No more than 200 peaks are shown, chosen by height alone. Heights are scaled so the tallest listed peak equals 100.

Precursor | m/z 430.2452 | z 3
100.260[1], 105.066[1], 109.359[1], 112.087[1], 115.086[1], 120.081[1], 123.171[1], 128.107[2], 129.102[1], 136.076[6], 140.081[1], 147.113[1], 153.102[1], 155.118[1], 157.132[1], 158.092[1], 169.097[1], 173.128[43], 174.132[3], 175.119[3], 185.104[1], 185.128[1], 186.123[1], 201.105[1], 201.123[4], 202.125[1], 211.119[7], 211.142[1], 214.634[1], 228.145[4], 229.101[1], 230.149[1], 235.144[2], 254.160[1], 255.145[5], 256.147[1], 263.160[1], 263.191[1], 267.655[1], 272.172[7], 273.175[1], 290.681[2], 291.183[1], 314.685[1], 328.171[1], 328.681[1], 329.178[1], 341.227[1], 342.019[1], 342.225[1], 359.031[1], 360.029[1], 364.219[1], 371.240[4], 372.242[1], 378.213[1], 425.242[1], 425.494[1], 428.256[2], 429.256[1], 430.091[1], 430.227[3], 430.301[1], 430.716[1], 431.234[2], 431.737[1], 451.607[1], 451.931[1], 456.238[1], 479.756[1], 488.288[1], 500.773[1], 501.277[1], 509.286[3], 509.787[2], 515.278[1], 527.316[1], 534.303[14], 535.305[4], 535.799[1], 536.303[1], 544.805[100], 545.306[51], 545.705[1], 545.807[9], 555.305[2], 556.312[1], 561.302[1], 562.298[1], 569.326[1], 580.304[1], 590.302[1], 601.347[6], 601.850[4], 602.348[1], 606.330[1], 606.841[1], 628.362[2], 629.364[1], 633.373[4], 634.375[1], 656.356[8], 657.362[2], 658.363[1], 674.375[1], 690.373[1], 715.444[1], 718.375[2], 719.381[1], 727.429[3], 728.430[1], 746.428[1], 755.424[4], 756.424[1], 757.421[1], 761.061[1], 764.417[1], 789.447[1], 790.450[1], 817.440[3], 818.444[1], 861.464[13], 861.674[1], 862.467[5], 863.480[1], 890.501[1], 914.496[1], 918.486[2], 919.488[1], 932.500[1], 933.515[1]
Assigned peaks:
- 175.12: y1+ +R
- 272.17: y2+ +P
- 371.24: y3+ +V
- 186.12: y3++
- 534.30: y4+ +Y
- 267.66: y4++
- 633.37: y5+ +V
- 764.42: y6+ +M
- 861.46: y7+ +P
- 544.81: y9++ +AR
- 601.35: y10++ +I
- 201.12: b2+ +SI
- 214.63: b4++ +AR
- 263.16: b5++ +P
- 656.36: b6+ +M
- 328.68: b6++
- 755.42: b7+ +V
- 378.21: b7++
- 918.49: b8+ +Y
- 509.29: b9++ +V
- 158.09: y1-NH3+
- 254.16: y2-H2O+
- 255.15: y2-NH3+
- 500.77: b9-NH3++
- 173.13: a2+
- 628.36: a6+
- 727.43: a7+
- 157.13: IA-CO internal
- 185.13: IA internal
- 201.11: PM-CO internal
- 228.15: AR internal
- 229.10: PM internal
- 328.17: PMV internal
- 341.23: IAR internal
- 456.24: ARPM internal
- 590.30: PMVYV internal
- 112.09: immonium R-NH3
- 136.08: immonium Y
- 174.13: a2+ isotope
- 202.13: b2+ isotope
- 256.15: y2-NH3+ isotope
- 273.18: y2+ isotope
- 372.24: y3+ isotope
- 501.28: b9-NH3++ isotope
- 509.79: b9++ isotope
- 535.31: y4+ isotope
- 545.31: y9++ isotope
- 545.81: y9++ 2nd isotope
- 601.85: y10++ isotope
- 602.35: y10++ 2nd isotope
- 629.36: a6+ isotope
- 634.38: y5+ isotope
- 657.36: b6+ isotope
- 658.36: b6+ 2nd isotope
- 728.43: a7+ isotope
- 756.42: b7+ isotope
- 757.42: b7+ 2nd isotope
- 862.47: y7+ isotope
- 919.49: b8+ isotope
Possible identities:
- SIARPMVYVPR | 99%
Modifications: none | Elemental formula: C58H97N17O14S | Theoretical neutral mass: 1287.7122 Da | Error: +1.2 ppm | Bonds covered: 9 of 10 | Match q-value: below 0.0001 | Neutral mass: 1287.714 Da

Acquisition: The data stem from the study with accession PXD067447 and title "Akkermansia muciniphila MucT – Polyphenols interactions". The sample was prepared from Akkermansia muciniphila ATCC BAA-835. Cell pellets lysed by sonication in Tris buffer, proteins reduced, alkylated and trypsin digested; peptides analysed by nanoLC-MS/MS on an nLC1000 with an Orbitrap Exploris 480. Conditions of this sample: strain: MucT (ATCC BAA-835); material: cells; medium: basal medium; treatment: vehicle control; time: 12 h. Proteolysis: trypsin. MS2 spectra: HCD, acquired on Orbitrap Exploris 480.